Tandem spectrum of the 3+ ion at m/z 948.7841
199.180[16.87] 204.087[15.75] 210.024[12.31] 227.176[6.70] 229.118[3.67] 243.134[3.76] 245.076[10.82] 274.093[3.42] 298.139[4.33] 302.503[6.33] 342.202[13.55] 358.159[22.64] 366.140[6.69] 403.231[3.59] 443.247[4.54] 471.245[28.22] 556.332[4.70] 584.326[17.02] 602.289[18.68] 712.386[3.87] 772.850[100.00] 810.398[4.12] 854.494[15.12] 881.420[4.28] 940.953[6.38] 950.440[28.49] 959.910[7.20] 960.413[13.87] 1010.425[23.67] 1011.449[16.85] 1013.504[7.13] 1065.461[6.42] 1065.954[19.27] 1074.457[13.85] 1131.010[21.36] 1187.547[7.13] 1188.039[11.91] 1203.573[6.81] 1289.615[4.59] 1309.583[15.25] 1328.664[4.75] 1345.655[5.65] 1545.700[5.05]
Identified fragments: 772.850 y13 2+, 471.245 b4, 1010.425 y17 2+, 358.159 internal-LDE, 1131.010 y19 2+, 1065.954 y18-NH3 2+, 602.289 y10 2+, 584.326 b5, 199.180 a2, 1309.583 y22 2+, 960.413 y16 2+ isotope, 1074.457 y18 2+, 342.202 b3, 1188.039 y20 2+ isotope, 245.076 internal-DE, 959.910 y16 2+, 1187.547 y20 2+, 1203.573 y10, 227.176 b2, 1065.461 y18-H2O 2+, 556.332 a5, 443.247 a4, 243.134 internal-EL, 229.118 internal-LD
Possible peptides: {"ILDELLQTC(+57.02)VDPEDC(+57.02)PVC(+57.02)EVAGRR": "90%"}
PTMs: carbamidomethylation on C9, carbamidomethylation on C15 and carbamidomethylation on C18 | Calculated mass: 2843.3252 Da | Explained intensity: 71% | Backbone bonds with an ion: 9 of 23 | Residues whose order the peaks leave open: C9-D11, P12-D14, C15-R24

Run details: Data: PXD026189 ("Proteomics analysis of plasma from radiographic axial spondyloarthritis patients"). Species sampled: Homo sapiens. Experimental condition: material: depleted plasma; time: baseline; treatment: none (pre-treatment); clinical group: axial spondyloarthritis, non-responder. Proteins were proteolysed with trypsin. Acquired on Q Exactive HF.